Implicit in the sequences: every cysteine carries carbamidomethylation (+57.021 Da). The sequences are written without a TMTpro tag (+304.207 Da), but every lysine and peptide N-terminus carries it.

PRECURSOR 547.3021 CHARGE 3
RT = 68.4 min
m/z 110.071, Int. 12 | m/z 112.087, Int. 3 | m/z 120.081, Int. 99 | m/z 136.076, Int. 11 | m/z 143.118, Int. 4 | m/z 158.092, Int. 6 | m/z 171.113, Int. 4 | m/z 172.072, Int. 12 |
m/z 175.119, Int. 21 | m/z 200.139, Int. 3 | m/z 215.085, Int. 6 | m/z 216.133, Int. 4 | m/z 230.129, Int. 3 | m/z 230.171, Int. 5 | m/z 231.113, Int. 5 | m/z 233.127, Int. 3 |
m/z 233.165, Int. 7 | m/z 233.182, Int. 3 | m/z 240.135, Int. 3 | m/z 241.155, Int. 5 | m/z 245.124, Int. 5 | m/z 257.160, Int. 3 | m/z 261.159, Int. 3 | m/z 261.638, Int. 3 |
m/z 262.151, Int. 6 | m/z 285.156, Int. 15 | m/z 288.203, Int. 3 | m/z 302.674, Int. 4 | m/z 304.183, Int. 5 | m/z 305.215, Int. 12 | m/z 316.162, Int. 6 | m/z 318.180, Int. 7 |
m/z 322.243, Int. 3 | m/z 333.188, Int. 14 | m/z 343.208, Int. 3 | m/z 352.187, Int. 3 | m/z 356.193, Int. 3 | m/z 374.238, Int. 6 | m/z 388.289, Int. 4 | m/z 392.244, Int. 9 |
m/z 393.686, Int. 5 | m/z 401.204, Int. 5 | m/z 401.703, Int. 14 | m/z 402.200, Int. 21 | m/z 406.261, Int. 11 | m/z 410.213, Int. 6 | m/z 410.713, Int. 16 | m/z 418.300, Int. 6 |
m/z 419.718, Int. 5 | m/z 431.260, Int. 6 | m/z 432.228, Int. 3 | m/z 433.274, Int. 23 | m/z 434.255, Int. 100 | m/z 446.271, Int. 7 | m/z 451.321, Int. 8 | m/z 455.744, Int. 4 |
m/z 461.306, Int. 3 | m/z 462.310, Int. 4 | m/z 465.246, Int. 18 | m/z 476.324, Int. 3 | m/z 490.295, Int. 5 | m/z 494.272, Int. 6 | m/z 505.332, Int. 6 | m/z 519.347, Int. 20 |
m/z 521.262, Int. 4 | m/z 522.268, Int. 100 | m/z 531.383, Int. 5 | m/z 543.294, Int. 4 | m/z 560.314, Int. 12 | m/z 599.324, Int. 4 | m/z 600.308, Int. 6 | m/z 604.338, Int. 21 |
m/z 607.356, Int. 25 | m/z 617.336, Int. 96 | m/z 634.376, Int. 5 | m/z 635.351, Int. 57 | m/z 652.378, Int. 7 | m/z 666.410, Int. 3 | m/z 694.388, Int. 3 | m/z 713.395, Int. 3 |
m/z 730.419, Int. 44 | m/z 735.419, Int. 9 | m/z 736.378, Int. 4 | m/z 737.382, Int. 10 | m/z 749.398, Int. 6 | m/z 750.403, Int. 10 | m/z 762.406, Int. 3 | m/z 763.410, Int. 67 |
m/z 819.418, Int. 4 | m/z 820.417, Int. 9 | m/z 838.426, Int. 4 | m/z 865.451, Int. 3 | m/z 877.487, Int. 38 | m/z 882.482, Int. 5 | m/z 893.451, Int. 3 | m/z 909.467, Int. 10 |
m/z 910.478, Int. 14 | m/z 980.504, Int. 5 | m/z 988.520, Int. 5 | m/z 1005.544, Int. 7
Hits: {"CGLQFLGNIASR": 0.99}
Mods: only the fixed ones
Formula: C65[13C]7H119N19[15N]2O20S
Theoretical neutral mass: 1638.8837 Da
Share of listed intensity explained: 60%
Backbone bonds with an ion: 11 of 11
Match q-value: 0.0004
Protein: Ataxin-10 (ATXN10, Q9UBB4)
Protein positions: 134-145
Protein's organism: Homo sapiens
Order not shown by the fragments: none
Identified fragments: 112.087 is immonium R-NH3, 120.081 is immonium F, 143.118 is internal GL-CO, 158.092 is y1-NH3, 171.113 is internal GL, 172.072 is internal GN, 175.119 is y1, 233.165 is internal FL-CO, 245.124 is y2-NH3, 261.159 is internal FL, 262.151 is y2, 285.156 is internal LGN, 305.215 is cleaved tag, 316.162 is y3-NH3, 318.180 is internal FLG, 333.188 is y3, 356.193 is internal GNIA, 446.271 is y4, 465.246 is b1, 494.272 is a2, 522.268 is b2, 543.294 is y5-NH3, 560.314 is y5, 599.324 is y6-H2O, 600.308 is y6-NH3, 607.356 is a3, 617.336 is y6, 635.351 is b3, 713.395 is y7-NH3, 730.419 is y7, 735.419 is a4, 763.410 is b4, 877.487 is y8, 882.482 is a5, 893.451 is b5-NH3, 910.478 is b5, 988.520 is y9-NH3, 1005.544 is y9

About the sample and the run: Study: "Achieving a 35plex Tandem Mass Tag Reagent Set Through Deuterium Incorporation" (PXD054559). The sample comes from Homo sapiens. Sample conditions: material: cells. Digestion enzyme: trypsin. Ions fragmented via HCD.